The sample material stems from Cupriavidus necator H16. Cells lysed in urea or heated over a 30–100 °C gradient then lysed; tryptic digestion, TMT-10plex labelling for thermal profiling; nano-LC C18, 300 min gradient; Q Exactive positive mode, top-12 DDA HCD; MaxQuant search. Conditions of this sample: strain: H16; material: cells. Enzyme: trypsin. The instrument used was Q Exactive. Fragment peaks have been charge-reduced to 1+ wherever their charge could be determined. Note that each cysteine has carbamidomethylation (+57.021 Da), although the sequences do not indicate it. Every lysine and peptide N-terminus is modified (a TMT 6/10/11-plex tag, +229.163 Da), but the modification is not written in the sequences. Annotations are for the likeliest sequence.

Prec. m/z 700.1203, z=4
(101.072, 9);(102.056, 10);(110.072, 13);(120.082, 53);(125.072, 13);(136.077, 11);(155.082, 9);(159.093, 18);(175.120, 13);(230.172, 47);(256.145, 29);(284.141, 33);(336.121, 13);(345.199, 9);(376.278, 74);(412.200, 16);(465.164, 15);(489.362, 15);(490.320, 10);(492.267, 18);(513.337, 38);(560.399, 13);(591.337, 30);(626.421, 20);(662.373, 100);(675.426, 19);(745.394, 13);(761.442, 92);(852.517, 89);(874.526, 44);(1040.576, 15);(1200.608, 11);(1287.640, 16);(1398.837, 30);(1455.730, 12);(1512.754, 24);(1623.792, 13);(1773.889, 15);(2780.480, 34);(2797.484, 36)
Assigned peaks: 376.278 = y(1) +K, 513.337 = y(2) +H, 626.421 = y(3) +L, 852.517 = y(5) +PE, 1040.576 = y(7) +GM, 1200.608 = y(8) +C, 1287.640 = y(9) +S, 1455.730 = y(11) +PA, 1512.754 = y(12) +G, 345.199 = b(1) +D, 492.267 = b(2) +F, 591.337 = b(3) +V, 662.373 = b(4) +A, 761.442 = b(5) +V, 874.526 = b(6) +L, 1623.792 = y(13)-NH3, 155.082 = internal-GP, 256.145 = internal-PW-CO, 284.141 = internal-PW, 412.200 = internal-PWQ, 101.072 = Q immonium, 102.056 = E immonium, 110.072 = H immonium, 120.082 = F immonium, 159.093 = W immonium, 230.172 = intact tag
Putative peptide: DFVAVLPWQGPASCGMPELHK (firm, 99%)
Formula: C122[13C]8H199N29[15N]2O33S2 | Backbone bonds with an ion: 15 of 20 | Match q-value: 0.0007 | Source protein: Phosphogluconate dehydratase (edd2, Q0JY25) | Residues: 471-491 | Observed mass: 2796.452 Da | Residues the ladder does not order: P7-Q9, P11-A12, G15-M16, P17-E18